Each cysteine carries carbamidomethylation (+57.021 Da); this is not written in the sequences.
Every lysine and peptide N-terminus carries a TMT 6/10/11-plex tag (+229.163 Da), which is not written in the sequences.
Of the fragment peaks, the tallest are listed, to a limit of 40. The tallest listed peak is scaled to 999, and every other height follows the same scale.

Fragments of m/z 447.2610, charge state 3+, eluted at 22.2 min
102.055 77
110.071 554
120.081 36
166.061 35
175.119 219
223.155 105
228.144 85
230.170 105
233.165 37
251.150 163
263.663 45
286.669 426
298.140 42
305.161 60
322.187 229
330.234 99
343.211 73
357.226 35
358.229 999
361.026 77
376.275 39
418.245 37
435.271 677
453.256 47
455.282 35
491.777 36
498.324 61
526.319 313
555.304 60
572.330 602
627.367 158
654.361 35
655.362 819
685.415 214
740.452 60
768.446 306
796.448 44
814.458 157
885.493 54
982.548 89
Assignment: QPAELHLFR (confidence 0.99)
Mods: only the fixed ones; Chemical formula: C59[13C]4H99N16[15N]O15; Monoisotopic mass: 1338.7611 Da; Precursor error: +0.0 ppm; Share of listed intensity explained: 95%; Bond coverage: 8 of 8; Organism: Homo sapiens; Neutral mass: 1338.761 Da
Labelled peaks:
- 358.229: b1
- 655.362: b4
- 435.271: y3
- 572.330: y4
- 110.071: imm H
- 286.669: y4++
- 526.319: b3
- 768.446: b5
- 322.187: y2
- 175.119: y1
- 685.415: y5
- 251.150: LH internal
- 627.367: a4
- 814.458: y6
- 230.170: cleaved tag
- 223.155: LH-CO internal
- 330.234: a1
- 982.548: y8
- 102.055: imm E
- 343.211: y5++
- 498.324: a3
- 305.161: y2-NH3
- 555.304: y4-NH3
- 740.452: a5
- 885.493: y7
- 453.256: b6++
- 796.448: y6-H2O
- 298.140: PAE internal
- 418.245: y3-NH3
- 120.081: imm F
- 491.777: y8++
- 455.282: b2

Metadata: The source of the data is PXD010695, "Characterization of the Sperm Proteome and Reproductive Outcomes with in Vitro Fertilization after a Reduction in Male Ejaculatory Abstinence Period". Biological source: Homo sapiens. Recorded for this sample: material: sperm from semen; clinical group: normal. The enzyme used for digestion was trypsin. The instrument was Orbitrap Fusion, and the fragmentation method was HCD.